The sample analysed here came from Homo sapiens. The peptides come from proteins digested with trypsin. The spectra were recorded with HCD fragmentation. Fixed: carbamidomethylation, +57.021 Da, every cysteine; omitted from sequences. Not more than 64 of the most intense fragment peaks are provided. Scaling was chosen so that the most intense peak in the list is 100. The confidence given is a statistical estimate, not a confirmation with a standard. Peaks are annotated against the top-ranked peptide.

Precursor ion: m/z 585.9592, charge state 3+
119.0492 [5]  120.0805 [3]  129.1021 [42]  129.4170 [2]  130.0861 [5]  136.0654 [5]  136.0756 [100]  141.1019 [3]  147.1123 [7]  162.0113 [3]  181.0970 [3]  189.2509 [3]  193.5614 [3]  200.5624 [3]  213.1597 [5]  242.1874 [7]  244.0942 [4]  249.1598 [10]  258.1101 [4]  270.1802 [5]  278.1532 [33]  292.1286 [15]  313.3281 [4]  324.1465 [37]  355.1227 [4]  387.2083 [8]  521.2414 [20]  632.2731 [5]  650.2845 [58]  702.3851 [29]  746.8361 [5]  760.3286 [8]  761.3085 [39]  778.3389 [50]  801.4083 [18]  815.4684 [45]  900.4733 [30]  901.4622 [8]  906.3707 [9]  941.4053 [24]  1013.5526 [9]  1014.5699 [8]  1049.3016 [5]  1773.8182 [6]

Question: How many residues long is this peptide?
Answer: It has 14 residues.

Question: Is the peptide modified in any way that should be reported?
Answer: Nope.

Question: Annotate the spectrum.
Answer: 147.1123 y(1) +K, 278.1532 y(2) +M, 521.2414 y(4) +NE, 650.2845 y(5) +E, 778.3389 y(6) +Q, 941.4053 y(7) +Y, 242.1874 b(2) +LK, 702.3851 b(6), 815.4684 b(7) +L, 129.1021 y(1)-18, 130.0861 y(1)-17, 632.2731 y(5)-18, 760.3286 y(6)-18, 761.3085 y(6)-17, 244.0942 int(EN), 258.1101 int(QE), 292.1286 int(YQ), 136.0756 Y immonium

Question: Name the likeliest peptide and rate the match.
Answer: LKVMTELYQENEMK
Match confidence: confident, 99%
Not ruled out: none found